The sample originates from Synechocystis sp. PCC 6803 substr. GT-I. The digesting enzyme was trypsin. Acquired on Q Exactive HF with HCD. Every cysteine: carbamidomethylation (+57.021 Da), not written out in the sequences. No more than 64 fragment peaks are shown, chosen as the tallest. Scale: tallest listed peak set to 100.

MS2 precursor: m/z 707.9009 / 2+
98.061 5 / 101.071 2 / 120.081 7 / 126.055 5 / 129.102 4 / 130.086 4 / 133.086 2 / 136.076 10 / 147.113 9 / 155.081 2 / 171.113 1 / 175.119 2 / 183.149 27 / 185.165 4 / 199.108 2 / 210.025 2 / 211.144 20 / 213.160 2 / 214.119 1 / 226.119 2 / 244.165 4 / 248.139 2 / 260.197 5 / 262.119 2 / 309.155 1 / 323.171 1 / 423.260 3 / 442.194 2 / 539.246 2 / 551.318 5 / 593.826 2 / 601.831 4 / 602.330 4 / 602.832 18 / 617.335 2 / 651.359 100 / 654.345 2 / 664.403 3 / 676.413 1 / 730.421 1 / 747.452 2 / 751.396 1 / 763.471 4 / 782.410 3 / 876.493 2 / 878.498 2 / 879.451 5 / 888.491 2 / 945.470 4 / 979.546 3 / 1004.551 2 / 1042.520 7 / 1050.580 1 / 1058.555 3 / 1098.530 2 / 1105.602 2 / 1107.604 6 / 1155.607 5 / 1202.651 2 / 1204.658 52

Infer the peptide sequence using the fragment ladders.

A precursor at m/z 707.9009 with charge 2+ means a neutral mass of 1413.787 Da.

With water plus a proton (19.018) as the starting point, the y ladder from the C-terminus reads:
y1 147.113: +128.095 = K
y2 260.197: +113.084 = L/I
y3 423.260: +163.063 = Y
y? 551.318: +128.058 = possibly Q, or A + G (order not shown)
y? 664.403: +113.085 = L/I
y? 763.471: +99.068 = V
y? 878.498: +115.027 = D
y? 979.546: +101.048 = T
y? 1050.580: +71.034 = A
y? 1107.604: +57.024 = G
y? 1204.658: +97.054 = P
Remaining mass between the last y ion and MH+: 210.14 = possibly L/I + P (order not shown)

From a start of one proton (1.007), the b ions read from the N-terminal end:
b2 211.144: +210.137 = possibly L/I + P (order not shown)
b? 751.396: +540.252 = a gap (residues unknown)
b? 1155.607: +404.211 = a gap (residues unknown)
Interval from the last b ion to the full peptide (MH+ less H2O): 241.18 = possibly K + L/I (order not shown)

Combined: (210.137 Da)PGATDVL(128.058 Da)YLK. These steps give only the mass of each gap. Leu and Ile weigh the same, so both are written L.

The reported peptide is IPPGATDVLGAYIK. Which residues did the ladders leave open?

IP weighs 210.137, for the gap of 210.137.
GA weighs 128.059, for the gap of 128.058.
Whole peptide: calculated 1413.787 Da, measured 1413.787.

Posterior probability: 99%
Fragment matches: y1 at 147.113; y2 at 260.197; y3 at 423.260; y5 at 551.318; y6 at 664.403; y7 at 763.471; y8 at 878.498; y9 at 979.546; y10 at 1050.580; y11 at 1107.604; y12 at 1204.658; y12 2+ at 602.832; y13 2+ at 651.359; b2 at 211.144; b8 at 751.396; b12 at 1155.607; y1-H2O at 129.102; y1-NH3 at 130.086; y12-H2O 2+ at 593.826; a2 at 183.149; int(PG) at 155.081; int(LG) at 171.113; int(VL-CO) at 185.165; int(VL) at 213.160; int(PGA) at 226.119; int(PPGA) at 323.171; int(PGATD) at 442.194; int(PPGATD) at 539.246; imm Y at 136.076